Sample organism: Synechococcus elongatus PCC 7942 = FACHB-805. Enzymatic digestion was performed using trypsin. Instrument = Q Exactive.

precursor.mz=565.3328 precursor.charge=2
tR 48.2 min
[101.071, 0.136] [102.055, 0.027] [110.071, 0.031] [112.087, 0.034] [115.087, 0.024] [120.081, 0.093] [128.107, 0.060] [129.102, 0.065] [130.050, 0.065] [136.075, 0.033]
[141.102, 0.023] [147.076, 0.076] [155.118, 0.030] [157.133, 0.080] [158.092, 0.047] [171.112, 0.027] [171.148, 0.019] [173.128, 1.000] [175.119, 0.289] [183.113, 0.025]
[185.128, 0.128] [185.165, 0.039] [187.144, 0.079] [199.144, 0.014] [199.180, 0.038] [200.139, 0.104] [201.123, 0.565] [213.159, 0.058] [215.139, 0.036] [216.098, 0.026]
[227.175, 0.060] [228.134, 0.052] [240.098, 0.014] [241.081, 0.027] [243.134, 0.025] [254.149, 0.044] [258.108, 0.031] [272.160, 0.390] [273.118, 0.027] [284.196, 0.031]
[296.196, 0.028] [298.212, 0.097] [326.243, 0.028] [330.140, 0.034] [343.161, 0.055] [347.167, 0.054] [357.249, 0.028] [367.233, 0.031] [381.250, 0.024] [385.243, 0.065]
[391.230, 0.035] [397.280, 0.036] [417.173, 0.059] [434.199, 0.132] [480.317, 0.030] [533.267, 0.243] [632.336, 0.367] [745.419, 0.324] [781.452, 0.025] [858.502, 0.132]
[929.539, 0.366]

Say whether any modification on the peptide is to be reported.
No reportable modification.

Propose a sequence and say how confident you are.
TVALLVVSGDR (99%)

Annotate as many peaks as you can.
- 112.087: imm R-NH3
- 157.133: int AL-CO
- 158.092: y1-NH3
- 171.112: int VA
- 171.148: int VV-CO
- 173.128: a2
- 175.119: y1
- 183.113: b2-H2O
- 185.128: int AL
- 185.165: int LV-CO
- 199.144: int VV
- 199.180: int LL-CO
- 201.123: b2
- 213.159: int LV
- 227.175: int LL
- 254.149: b3-H2O
- 272.160: b3
- 273.118: y2-NH3
- 284.196: int VAL
- 298.212: int ALL
- 326.243: int LLV
- 330.140: y3-NH3
- 347.167: y3
- 357.249: a4
- 367.233: b4-H2O
- 385.243: b4
- 397.280: int VALL
- 417.173: y4-NH3
- 434.199: y4
- 480.317: b5-H2O
- 533.267: y5
- 632.336: y6
- 745.419: y7
- 858.502: y8
- 929.539: y9

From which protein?
ATP synthase gamma chain (atpG, Q31RF0), residues 77 to 87; the same sequence is also encoded elsewhere (other genes: 1).

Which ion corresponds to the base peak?
m/z 173.128 is identified as a2, representing the first 2 residues (TV), charge 1+, minus CO.

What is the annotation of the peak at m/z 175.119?
m/z 175.119 is assigned as y1, that is, the last residue (R), charge 1+.

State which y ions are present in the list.
y1, y3, y4, y5, y6, y7, y8 and y9.